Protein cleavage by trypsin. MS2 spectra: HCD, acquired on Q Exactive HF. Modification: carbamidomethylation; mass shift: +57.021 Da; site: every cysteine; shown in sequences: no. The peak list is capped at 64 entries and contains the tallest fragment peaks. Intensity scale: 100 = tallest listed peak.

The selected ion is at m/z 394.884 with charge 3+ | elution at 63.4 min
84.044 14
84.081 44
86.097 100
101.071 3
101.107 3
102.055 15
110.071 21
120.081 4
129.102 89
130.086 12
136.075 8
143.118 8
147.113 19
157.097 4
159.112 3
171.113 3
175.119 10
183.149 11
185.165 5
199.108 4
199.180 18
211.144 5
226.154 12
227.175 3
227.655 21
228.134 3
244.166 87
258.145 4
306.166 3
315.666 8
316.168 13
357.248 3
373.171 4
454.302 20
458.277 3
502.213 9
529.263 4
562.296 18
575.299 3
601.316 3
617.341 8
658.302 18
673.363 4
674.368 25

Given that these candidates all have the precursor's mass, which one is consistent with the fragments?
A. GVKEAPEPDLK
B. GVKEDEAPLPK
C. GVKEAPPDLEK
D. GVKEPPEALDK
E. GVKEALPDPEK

Answer: B

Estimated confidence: high, 99%
Peak annotations:
- y(1), 147.113
- y(2), 244.166
- y(3), 357.248
- y(4), 454.302
- y(4)(2+), 227.655
- b(2), 157.097
- b(5), 529.263
- b(6), 658.302
- y(1)-NH3, 130.086
- y(2)-H2O, 226.154
- b(4)-NH3(2+), 199.108
- a(2), 129.102
- internal-PL-CO, 183.149
- internal-PL, 211.144
- internal-KE, 258.145
- internal-KED, 373.171
- internal-KEDE, 502.213
- imm(E-H2O), 84.044
- imm(K-NH3), 84.081
- imm(L/I), 86.097
- imm(K), 101.107
- imm(E), 102.055